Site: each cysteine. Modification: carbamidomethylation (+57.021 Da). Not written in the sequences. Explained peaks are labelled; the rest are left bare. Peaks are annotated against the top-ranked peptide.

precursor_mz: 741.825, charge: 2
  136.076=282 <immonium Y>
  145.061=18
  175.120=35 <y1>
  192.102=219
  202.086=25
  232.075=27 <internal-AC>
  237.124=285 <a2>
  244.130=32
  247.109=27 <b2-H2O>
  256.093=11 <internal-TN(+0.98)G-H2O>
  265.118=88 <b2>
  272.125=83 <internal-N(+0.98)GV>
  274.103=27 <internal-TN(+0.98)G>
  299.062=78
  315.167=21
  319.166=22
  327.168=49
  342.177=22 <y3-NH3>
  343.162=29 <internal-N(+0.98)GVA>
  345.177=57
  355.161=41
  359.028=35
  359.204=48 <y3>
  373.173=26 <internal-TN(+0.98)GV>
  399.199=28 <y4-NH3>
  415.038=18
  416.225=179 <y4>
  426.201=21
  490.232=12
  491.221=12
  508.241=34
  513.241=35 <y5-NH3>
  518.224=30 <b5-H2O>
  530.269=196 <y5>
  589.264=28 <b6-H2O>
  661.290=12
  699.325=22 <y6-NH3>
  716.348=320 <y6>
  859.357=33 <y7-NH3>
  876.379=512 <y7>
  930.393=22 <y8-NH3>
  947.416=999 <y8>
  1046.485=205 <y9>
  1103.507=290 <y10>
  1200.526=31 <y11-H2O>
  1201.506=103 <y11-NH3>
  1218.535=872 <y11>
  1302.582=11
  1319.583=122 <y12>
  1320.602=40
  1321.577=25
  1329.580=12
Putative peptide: YTN(+0.98)GVACWNGPSR, 99%
Modified residues: deamidation on N3
Calculated monoisotopic mass: 1481.6358 Da
Intensity explained: 86%
Bond coverage: 11 of 12
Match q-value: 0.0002
From protein: Glucosidase 2 subunit beta (LOC113496754, A0A7E5VUD8)
Position in protein: 463-475
Precursor neutral mass: 1481.635 Da
Stretches of unproven order: P11-S12

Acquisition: The study covers Spodoptera frugiperda and Trichoplusia ni. Conditions of this sample: strain: High Five; material: cells; extract: tryptic peptides, high pH reversed-phase prefractionated; method: MaxQuant Andromeda peak list, HCD FTMS. Digestion was done with trypsin. Fragment peaks have been charge-reduced to 1+ wherever their charge could be determined.